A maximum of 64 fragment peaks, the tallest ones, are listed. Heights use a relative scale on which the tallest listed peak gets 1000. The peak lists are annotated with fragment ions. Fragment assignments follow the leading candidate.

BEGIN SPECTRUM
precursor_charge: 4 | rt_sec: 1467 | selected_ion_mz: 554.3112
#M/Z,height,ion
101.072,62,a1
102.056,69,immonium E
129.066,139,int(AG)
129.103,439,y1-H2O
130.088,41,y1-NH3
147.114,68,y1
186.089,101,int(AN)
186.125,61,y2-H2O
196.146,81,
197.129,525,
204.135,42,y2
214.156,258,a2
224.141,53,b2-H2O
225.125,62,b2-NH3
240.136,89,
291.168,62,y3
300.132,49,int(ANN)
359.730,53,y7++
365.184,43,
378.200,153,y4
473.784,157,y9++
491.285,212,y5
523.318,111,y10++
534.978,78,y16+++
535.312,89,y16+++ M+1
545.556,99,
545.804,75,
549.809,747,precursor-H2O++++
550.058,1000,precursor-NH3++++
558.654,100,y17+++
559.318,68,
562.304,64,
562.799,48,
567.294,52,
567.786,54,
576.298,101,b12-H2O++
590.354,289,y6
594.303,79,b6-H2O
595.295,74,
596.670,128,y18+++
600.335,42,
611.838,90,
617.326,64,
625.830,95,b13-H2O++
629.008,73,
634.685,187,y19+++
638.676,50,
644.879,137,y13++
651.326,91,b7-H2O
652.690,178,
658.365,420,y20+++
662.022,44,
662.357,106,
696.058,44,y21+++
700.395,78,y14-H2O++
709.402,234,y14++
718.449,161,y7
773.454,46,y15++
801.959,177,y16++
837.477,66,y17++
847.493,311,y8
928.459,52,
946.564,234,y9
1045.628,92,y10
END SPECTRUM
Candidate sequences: {"QIANNAGKEGSVVVEKVLSSGK": "99%"}
Mods: none; Elemental formula: C94H164N28O33; Calculated mass: 2213.2016 Da; Explained intensity: 78%; Bonds covered: 19 of 21; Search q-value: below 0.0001; Protein's organism: Acididesulfobacillus acetoxydans; Precursor neutral mass: 2213.216 Da

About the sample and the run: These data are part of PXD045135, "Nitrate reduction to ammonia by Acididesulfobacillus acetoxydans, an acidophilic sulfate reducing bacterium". Origin (species): Acididesulfobacillus acetoxydans. Experimental condition: strain: DSM 29876; material: cells; medium: anoxic basal medium with glycerol and yeast extract; time: mid-exponential phase; treatment: sulfate as electron acceptor (20 mM sulfate). Proteins were digested with trypsin. These are HCD spectra acquired on Orbitrap Exploris 480.